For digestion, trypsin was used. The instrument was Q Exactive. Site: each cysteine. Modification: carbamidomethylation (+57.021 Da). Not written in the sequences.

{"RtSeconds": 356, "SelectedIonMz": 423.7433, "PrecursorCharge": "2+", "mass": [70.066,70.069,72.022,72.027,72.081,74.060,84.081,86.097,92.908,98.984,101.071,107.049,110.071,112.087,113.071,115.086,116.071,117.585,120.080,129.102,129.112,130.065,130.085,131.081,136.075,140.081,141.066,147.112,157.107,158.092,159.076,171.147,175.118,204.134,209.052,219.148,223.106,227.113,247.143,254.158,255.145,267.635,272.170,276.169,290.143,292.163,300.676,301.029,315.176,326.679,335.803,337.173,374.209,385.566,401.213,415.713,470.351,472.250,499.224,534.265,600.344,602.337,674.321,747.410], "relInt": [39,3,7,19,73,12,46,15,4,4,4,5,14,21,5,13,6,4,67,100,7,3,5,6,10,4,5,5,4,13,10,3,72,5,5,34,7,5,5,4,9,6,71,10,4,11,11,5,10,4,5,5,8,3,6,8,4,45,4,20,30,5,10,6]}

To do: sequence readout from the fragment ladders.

Neutral mass 845.472 Da (precursor m/z 423.7433, 2+).

For the y series, read from the C-terminus and start from water plus a proton (19.018):
y1 175.118: +156.100 = R
y2 272.170: +97.052 = P
y3 401.213: +129.043 = E
y4 472.250: +71.037 = A
y5 600.344: +128.094 = K
y6 747.410: +147.066 = F
End of the y ladder to MH+: 99.07 = V

The spectrum is assigned to VFKAEPR, calculated mass 845.476 Da.

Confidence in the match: 99%
Fragment assignments:
imm. P	70.066
imm. V	72.081
imm. K-17	84.081
imm. R-17	112.087
imm. F	120.080
imm. R	129.112
y1-18	157.107
y1-17	158.092
y1	175.118
a2	219.148
b2	247.143
y2-18	254.158
y2-17	255.145
y2	272.170
int. FK	276.169
y5-17^2	292.163
y5^2	300.676
y6^2	374.209
y3	401.213
y4	472.250
y5	600.344
y6	747.410